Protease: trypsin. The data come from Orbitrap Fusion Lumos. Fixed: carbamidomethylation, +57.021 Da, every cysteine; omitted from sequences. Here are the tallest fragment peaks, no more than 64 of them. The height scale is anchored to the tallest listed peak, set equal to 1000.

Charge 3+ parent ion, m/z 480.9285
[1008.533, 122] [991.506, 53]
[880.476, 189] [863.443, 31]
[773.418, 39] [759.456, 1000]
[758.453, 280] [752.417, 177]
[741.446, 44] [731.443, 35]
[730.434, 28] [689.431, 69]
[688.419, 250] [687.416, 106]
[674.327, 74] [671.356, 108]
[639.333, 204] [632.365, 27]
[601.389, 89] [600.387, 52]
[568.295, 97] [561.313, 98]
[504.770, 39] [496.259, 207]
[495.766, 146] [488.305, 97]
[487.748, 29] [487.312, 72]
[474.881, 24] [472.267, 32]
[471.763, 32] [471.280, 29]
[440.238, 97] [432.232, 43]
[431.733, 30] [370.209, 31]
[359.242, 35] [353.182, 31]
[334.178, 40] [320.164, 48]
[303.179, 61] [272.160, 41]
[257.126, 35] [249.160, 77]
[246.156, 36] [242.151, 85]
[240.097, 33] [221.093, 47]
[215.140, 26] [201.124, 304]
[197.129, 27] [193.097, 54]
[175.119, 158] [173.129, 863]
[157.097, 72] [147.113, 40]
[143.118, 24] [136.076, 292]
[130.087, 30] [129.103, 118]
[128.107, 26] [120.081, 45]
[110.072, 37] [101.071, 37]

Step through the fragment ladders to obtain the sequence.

Precursor m/z 480.9285, charge 3+, neutral mass 1439.764 Da.

y series, C-terminal residue first, counted from water plus a proton (19.018):
y1 175.119: +156.101 = R
y2 303.179: +128.060 = Q
y3 440.238: +137.059 = H
y4 568.295: +128.057 = Q
y5 639.333: +71.038 = A
y6 752.417: +113.084 = L/I
y7 880.476: +128.059 = Q
y8 1008.533: +128.057 = Q
Between the last y ion and the whole peptide (MH+): 432.24 = a gap, not read here

b ions, from the N-terminus, starting at a proton (1.007):
b 157.097: +156.090 = a gap (could be R, or G + V, in either order)
b 320.164: +163.067 = Y

Joining the ladders at b 320.164 and y 1008.533: 113.08 = L/I

So far the sequence reads <156.090>YLQQLAQHQR, with masses in place of the unread parts. Each L may be isoleucine.

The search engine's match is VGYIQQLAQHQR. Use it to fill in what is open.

156.090: VG, 156.090 by calculation
The whole peptide comes to 1439.763 Da, against 1439.764 measured.

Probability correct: 99%
Assigned peaks: Imm-Y 136.076, y8-NH3++ 496.259, y5+ 639.333, y7+ 880.476, y6+ 752.417, y1+ 175.119, y8+ 1008.533, a2+ 129.103, y11++ 671.356, y3+ 440.238, y4+ 568.295, b2+ 157.097, y2+ 303.179, y8-NH3+ 991.506, b3+ 320.164, y7-NH3++ 432.232, int(GYI) 334.178, y8++ 504.770, Imm-Q 101.071, Imm-H 110.072, y7-NH3+ 863.443, int(IQQ) 370.209
Further peaks fit a co-eluting peptide: SIASIQLAR/2 at m/z 479.79, with b2+ 201.124, y2+ 246.156, b3+ 272.160, y3+ 359.242, y5+ 600.387, y6+ 687.416, y7+ 758.453